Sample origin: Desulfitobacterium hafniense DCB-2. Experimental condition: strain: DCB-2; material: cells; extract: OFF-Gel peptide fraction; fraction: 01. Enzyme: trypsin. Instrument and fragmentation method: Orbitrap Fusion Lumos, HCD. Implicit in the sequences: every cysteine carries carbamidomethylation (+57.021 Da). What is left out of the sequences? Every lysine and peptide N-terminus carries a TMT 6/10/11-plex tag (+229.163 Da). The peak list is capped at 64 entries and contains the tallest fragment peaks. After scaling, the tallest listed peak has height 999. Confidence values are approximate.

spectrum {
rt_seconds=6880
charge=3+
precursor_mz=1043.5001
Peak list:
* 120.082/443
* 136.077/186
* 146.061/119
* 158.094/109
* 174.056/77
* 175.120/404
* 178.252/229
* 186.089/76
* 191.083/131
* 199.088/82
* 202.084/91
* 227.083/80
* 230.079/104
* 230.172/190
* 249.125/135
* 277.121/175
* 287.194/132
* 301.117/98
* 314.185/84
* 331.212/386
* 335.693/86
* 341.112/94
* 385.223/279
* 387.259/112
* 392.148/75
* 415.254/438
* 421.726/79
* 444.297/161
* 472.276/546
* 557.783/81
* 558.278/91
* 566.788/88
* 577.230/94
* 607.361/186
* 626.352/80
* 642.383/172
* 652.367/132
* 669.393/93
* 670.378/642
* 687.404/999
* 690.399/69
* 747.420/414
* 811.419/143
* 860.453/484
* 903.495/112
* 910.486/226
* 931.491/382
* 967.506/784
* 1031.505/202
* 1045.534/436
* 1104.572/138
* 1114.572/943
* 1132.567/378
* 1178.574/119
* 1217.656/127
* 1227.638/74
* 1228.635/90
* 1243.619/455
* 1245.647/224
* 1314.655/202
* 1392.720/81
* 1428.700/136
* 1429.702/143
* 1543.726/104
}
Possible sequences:
1. GQGPTW(kyn)ANSLFEDNAEFGYGM(ox)YLGVR [90%]
PTMs: oxidation to kynurenine on W6 and oxidation on M21
Formula: C137[13C]4H203N34[15N]O44S
Error: +7.5 ppm
Matched intensity: 81%
Cleavages seen: 17 of 25
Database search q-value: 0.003
Source protein: Pyruvate:ferredoxin oxidoreductase (Dhaf_0054, B8FY18)
Taxon: Desulfitobacterium hafniense
Marked peaks:
ion	m/z
imm(F)	120.082
imm(Y)	136.077
y1-NH3+	158.094
y1+	175.120
QG internal	186.089
NS internal	202.084
DN internal	230.079
cleaved tag	230.172
FE-CO internal	249.125
FE internal	277.121
b1+	287.194
DNA internal	301.117
y3-NH3+	314.185
y3+	331.212
a2+	387.259
FED internal	392.148
b2+	415.254
y4+	444.297
b3+	472.276
y5+	607.361
a5+	642.383
b5-H2O+	652.367
b5+	670.378
y6-CH4SO+	690.399
y7-CH4SO+	747.420
y7+	811.419
b6+	860.453
a7+	903.495
y8-CH4SO+	910.486
b7+	931.491
y9-CH4SO+	967.506
y9+	1031.505
b8+	1045.534
a9+	1104.572
y10-CH4SO+	1114.572
b9+	1132.567
y10+	1178.574
a10+	1217.656
b10-H2O+	1227.638
b10-NH3+	1228.635
y11-CH4SO+	1243.619
b10+	1245.647
y12-CH4SO+	1314.655
b11+	1392.720
y13-CH4SO+	1428.700
y13-CH4SO+ isotope	1429.702
y14-CH4SO+	1543.726